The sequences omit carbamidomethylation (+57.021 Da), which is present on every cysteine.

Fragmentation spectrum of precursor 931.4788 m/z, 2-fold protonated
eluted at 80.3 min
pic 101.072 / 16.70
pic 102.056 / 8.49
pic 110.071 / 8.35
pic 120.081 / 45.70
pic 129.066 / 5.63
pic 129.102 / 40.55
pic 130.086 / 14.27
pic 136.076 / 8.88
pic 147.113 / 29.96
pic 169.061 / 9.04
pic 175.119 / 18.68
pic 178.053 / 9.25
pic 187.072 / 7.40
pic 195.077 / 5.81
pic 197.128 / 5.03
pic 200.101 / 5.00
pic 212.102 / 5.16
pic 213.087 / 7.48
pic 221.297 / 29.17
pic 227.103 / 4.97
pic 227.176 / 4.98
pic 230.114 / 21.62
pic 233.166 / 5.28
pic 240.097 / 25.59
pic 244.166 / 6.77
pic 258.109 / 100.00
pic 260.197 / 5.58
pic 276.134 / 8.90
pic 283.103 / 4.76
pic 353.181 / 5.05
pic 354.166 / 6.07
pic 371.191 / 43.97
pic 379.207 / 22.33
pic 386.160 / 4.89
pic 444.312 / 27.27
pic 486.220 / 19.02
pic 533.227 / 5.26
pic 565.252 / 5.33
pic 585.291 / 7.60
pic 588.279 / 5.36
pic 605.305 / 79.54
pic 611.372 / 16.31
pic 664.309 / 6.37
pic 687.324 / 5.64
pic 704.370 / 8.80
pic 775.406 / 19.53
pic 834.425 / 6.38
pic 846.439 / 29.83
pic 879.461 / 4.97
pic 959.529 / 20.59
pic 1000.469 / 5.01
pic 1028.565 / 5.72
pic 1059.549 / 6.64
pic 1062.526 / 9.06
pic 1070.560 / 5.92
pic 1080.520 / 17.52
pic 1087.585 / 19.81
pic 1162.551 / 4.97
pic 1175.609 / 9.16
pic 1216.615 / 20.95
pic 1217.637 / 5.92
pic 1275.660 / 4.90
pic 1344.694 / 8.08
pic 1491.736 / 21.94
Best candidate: QEIFQEQLAAVPEFRG
Conf.: very high
Formula: C84H128N22O26 | Explained intensity: 58% | Protein match: Coatomer subunit gamma-1 (COPG1, Q9Y678) | Position in protein: 610-625 | Taxon: Homo sapiens | Observed mass: 1860.943 Da | Stretches of unproven order: Q1-E2, P12-E13, F14-G16
Fragment matches:
379.207 y3 +FRG
605.305 y5 +PE
704.370 y6 +V
775.406 y7 +A
846.439 y8 +A
959.529 y9 +L
1087.585 y10 +Q
1216.615 y11 +E
1344.694 y12 +Q
1491.736 y13 +F
258.109 b2 +QE
371.191 b3 +I
588.279 y5-NH3
1070.560 y10-NH3
240.097 b2-H2O
353.181 b3-H2O
354.166 b3-NH3
101.072 a1
230.114 a2
197.128 int VP
227.103 int PE
276.134 int FQ
102.056 imm(E)
120.081 imm(F)

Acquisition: Biological source: Homo sapiens. Sample conditions: material: colon tissue; method: LC-MS/MS, Q Exactive HF. Acquired with HCD fragmentation.